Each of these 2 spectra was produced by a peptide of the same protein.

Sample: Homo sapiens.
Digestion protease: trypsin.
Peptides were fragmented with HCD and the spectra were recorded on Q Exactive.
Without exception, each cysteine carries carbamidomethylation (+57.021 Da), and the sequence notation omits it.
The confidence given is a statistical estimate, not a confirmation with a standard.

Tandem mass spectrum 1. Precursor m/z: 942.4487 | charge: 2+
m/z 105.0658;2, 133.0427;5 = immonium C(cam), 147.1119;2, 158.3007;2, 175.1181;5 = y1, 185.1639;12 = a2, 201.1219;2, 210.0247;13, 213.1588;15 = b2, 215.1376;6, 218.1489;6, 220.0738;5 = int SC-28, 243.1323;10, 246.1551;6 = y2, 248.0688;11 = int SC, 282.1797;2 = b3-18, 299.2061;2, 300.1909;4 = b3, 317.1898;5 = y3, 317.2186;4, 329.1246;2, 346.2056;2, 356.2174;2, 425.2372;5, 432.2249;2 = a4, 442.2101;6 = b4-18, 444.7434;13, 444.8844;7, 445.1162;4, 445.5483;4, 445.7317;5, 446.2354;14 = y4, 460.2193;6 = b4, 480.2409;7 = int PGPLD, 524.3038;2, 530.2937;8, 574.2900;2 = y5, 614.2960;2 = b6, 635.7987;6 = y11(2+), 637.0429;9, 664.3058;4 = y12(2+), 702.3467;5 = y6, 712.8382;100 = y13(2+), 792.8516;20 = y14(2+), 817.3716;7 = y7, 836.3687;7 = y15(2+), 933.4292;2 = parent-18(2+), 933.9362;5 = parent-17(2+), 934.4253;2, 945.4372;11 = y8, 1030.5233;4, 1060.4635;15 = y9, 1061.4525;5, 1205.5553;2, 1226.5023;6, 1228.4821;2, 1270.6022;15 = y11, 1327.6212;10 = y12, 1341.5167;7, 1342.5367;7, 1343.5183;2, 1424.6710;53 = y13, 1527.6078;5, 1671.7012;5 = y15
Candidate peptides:
1. LVSCPGPLDQDQQEAAR (confidence 99%)

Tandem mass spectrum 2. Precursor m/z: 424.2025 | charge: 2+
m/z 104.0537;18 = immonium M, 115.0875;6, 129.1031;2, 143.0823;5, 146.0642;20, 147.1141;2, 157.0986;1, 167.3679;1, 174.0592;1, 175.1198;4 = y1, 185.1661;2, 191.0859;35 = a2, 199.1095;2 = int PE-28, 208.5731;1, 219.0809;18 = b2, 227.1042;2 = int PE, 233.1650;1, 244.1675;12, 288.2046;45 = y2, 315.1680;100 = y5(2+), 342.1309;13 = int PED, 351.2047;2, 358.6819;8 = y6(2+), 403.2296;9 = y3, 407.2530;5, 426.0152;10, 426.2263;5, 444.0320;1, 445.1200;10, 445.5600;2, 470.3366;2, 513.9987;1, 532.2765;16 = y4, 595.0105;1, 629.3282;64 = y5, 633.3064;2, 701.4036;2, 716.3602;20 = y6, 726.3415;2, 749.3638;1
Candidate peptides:
1. MSPEDIR (confidence 99%)

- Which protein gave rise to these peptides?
  Mesothelin (MSLN, Q13421).

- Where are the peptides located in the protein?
  LVSCPGPLDQDQQEAAR (208-224), MSPEDIR (379-385).

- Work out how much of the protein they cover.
  Coverage = 24/630 residues = 4%.